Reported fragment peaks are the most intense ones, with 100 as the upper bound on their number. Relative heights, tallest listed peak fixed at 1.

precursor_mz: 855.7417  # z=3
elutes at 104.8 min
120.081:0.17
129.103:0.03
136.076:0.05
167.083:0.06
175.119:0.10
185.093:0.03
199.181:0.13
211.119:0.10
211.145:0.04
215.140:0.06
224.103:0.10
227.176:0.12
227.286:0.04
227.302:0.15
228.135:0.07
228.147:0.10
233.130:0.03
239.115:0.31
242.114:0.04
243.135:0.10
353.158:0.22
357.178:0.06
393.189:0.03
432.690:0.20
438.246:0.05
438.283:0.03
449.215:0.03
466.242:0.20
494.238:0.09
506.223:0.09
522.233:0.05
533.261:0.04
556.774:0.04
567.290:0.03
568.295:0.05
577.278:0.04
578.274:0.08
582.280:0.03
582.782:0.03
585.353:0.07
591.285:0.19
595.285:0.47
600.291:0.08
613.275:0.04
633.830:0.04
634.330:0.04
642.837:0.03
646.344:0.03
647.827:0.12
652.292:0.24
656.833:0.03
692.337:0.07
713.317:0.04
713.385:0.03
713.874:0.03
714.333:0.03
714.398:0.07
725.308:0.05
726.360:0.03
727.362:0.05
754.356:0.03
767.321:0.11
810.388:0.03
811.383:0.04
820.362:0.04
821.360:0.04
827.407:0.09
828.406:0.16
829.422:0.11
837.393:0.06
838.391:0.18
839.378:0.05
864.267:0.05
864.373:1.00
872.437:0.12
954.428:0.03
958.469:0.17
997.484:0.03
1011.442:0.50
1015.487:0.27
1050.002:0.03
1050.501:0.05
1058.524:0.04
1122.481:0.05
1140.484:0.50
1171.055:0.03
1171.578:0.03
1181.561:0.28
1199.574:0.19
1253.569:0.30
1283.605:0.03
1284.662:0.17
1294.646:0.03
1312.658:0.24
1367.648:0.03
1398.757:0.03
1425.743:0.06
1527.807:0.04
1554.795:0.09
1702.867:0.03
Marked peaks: y1 +R = 175.119, y5 = 652.292, y6 +D = 767.321, y7 +P = 864.373, y7(2+) = 432.690, y8 +F = 1011.442, y8(2+) = 506.223, y9 +E = 1140.484, y10 +I = 1253.569, b2 +AR = 228.147, b4 +PL = 438.283, b5 +F = 585.353, b6 +E = 714.398, b7 +D = 829.422, b8 +E = 958.469, b9 +G = 1015.487, b10(2+) +P = 556.774, b11 +S = 1199.574, b11(2+) = 600.291, b12 +I = 1312.658, b12(2+) = 656.833, b13 +I = 1425.743, b14 +E = 1554.795, y9-18 = 1122.481, b2-17 = 211.119, b9-18 = 997.484, b11-18 = 1181.561, b11-18(2+) = 591.285, b12-18 = 1294.646, b12-18(2+) = 647.827, a11 = 1171.578, a12 = 1284.662, internal-PS-18 = 167.083, internal-PS = 185.093, internal-II-28 = 199.181, internal-PL = 211.145, internal-TI = 215.140, internal-GPS-18 = 224.103, internal-II = 227.176, internal-GPS = 242.114, internal-IE = 243.135, imm. F = 120.081
Candidate: ARPLFEDEGPSIIEFPDNC(mmts)TIR (prob. 99%)
Chemical formula: C112H173N29O36S2
Error: -0.3 ppm
Precursor neutral mass: 2564.203 Da

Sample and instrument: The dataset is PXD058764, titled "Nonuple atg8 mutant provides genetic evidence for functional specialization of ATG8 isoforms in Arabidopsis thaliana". The biological source of the sample is Arabidopsis thaliana. Recorded for this sample: strain: Col-0; material: seedlings, 7-day-old; extract: streptavidin pull-down of biotinylated proteins, on-bead trypsin digest. Digest: trypsin. The mass spectrometer used was Orbitrap Exploris 480, with HCD as the fragmentation method.